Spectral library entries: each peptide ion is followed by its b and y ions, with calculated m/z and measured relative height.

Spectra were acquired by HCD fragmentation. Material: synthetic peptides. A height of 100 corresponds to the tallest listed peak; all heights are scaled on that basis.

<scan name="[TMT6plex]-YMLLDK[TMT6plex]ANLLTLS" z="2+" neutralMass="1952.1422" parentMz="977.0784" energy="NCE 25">
<m_z>393.234 524.274 611.867 637.358 647.386 704.407 750.442 760.949 817.491 865.469 868.015 924.557 1088.688 1203.715 1316.799 1429.883</m_z>
<relInt>11 9 6 10 8 15 10 51 100 32 93 92 20 3 5 3</relInt>
<ann>"b1" "b2" "b6++" "b3" "b7++" "b8++" "b4" "b9++" "b10++" "b5" "b11++" "b12++" "y8" "y9" "y10" "y11"</ann>
</scan>

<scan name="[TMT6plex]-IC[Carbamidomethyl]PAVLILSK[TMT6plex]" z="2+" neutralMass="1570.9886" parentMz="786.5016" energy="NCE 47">
<m_z>343.254 376.276 463.308 503.285 576.392 600.338 671.375 689.476 770.443 802.560 883.527 901.628 996.611 1069.718</m_z>
<relInt>100 35 47 70 30 10 46 12 36 9 18 3 4 2</relInt>
<ann>"b1" "y1" "y2" "b2" "y3" "b3" "b4" "y4" "b5" "y5" "b6" "y6" "b7" "y8"</ann>
</scan>

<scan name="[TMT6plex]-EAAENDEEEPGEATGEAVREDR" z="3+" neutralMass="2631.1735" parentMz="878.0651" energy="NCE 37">
<m_z>175.119 290.146 359.213 373.201 419.188 430.250 466.233 501.287 516.757 552.276 616.797 630.330 693.834 744.373 758.355 822.877 859.399 887.398 931.459 944.911 988.442 1001.933 1066.454 1101.973 1103.544 1107.503 1117.485 1137.491 1172.025 1229.538 1246.527 1386.661</m_z>
<relInt>70 32 32 18 8 25 5 38 5 27 5 43 100 18 18 12 67 32 2 2 32 8 5 5 5 2 32 12 5 27 38 5</relInt>
<ann>"y1" "y2" "b1" "y6++" "y3" "b2" "y8++" "b3" "y9++" "y10++" "y11++" "b4" "y13++" "b5" "y14++" "y15++" "b6" "y16++" "y8" "y17++" "b7" "y18++" "y19++" "y20++" "y10" "b19++" "b8" "y21++" "b20++" "b21++" "b9" "y13"</ann>
</scan>

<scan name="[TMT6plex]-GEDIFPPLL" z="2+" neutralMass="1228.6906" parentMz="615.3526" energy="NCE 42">
<m_z>245.186 287.192 342.239 416.234 439.292 531.261 644.345 791.414</m_z>
<relInt>4 2 14 5 26 100 56 38</relInt>
<ann>"y2" "b1" "y3" "b2" "y4" "b3" "b4" "b5"</ann>
</scan>

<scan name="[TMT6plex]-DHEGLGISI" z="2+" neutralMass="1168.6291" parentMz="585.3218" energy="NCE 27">
<m_z>110.071 132.102 219.134 332.218 334.664 389.239 391.206 419.716 476.258 482.256 519.775 611.299 668.320 781.404 838.426 951.510</m_z>
<relInt>3 2 24 3 6 2 8 100 46 4 43 6 5 11 18 13</relInt>
<ann>"immonium H" "y1" "y2" "y3" "b4++" "y4" "b5++" "b6++" "b7++" "b2" "b8++" "b3" "b4" "b5" "b6" "b7"</ann>
</scan>

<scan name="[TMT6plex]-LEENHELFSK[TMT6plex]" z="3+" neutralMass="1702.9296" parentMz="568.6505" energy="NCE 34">
<m_z>343.254 376.276 426.724 463.308 472.297 491.246 495.285 547.788 552.306 601.339 610.376 621.322 715.382 723.460 852.503 981.484</m_z>
<relInt>2 14 57 41 4 100 3 27 1 11 59 4 47 46 13 1</relInt>
<ann>"b1" "y1" "b5++" "y2" "b2" "b6++" "y6++" "b7++" "y7++" "b3" "y3" "b8++" "b4" "y4" "y5" "b6"</ann>
</scan>

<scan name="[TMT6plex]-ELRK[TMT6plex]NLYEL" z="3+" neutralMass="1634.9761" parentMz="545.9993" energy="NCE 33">
<m_z>132.102 261.145 314.703 359.213 472.297 550.353 582.851 606.895 639.393 688.427 752.948 1008.593</m_z>
<relInt>24 11 15 65 7 7 17 11 100 24 22 7</relInt>
<ann>"y1" "y2" "b3++" "b1" "b2" "b5++" "y7++" "b6++" "y8++" "b7++" "b8++" "y6"</ann>
</scan>